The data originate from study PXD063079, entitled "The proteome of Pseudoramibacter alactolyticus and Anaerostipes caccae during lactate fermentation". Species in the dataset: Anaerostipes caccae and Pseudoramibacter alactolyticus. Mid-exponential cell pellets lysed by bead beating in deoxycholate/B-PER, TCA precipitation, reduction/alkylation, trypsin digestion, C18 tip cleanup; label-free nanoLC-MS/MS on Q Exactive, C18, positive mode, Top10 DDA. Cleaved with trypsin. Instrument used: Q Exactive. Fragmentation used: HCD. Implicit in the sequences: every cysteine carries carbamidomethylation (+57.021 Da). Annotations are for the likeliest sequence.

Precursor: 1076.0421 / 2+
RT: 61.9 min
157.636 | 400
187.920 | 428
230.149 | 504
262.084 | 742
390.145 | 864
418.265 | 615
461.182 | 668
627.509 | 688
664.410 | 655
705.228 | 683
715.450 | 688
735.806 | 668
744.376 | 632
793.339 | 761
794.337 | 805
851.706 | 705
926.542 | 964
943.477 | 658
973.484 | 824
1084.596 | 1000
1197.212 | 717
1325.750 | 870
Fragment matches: 418.265 [y4] | 664.410 [y6] | 1084.596 [y10] | 1325.750 [y12] | 262.084 [b2] | 390.145 [b3] | 461.182 [b4]
Assignment: M[+15.9949]NQAAM[+15.9949]FQLSYGLFVLSAK, 90%
PTMs: oxidation on M1 and oxidation on M6
Formula: C97H151N23O28S2
Explained intensity: 35%
Cleavages seen: 7 of 18
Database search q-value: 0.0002
Protein's organism: Anaerostipes caccae
Neutral mass: 2150.070 Da
Order taken from the database: M1-N2, A5-F7, Q8-L9, S10-L13, F14-V15, L16-K19